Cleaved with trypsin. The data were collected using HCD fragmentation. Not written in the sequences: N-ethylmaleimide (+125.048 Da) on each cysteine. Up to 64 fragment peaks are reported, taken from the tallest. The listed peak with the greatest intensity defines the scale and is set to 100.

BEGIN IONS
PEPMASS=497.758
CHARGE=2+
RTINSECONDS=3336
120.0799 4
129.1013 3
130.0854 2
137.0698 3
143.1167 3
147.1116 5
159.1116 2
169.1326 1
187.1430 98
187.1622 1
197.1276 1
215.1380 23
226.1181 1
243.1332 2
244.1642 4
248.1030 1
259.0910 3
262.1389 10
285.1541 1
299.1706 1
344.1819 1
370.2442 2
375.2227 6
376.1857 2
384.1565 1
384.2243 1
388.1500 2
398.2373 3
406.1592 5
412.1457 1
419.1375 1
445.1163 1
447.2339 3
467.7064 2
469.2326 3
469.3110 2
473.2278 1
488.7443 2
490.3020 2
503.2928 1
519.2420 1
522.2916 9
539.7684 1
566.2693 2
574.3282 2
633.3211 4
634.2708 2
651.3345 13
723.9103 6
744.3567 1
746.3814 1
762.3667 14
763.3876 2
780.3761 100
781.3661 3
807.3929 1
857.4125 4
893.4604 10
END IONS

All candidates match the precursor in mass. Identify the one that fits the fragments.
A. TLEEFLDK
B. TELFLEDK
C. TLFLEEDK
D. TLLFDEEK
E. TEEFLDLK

A, namely TLEEFLDK. The b and y ions that match come to 11 for A, 6 for B, 7 for C, 5 for D and 4 for E.

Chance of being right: 99%
Assigned peaks: imm F 120.08, y1-H2O+ 129.10, y1-NH3+ 130.09, y1+ 147.11, a2+ 187.14, b2-H2O+ 197.13, b2+ 215.14, int. LE 243.13, int. EE 259.09, y2+ 262.14, b3+ 344.18, y3+ 375.22, int. FLD 376.19, int. EEF-H2O 388.15, int. EEF 406.16, y7++ 447.23, b4+ 473.23, int. LEEF 519.24, y4+ 522.29, y5-H2O+ 633.32, y5+ 651.33, y6-H2O+ 762.37, y6+ 780.38, y7+ 893.46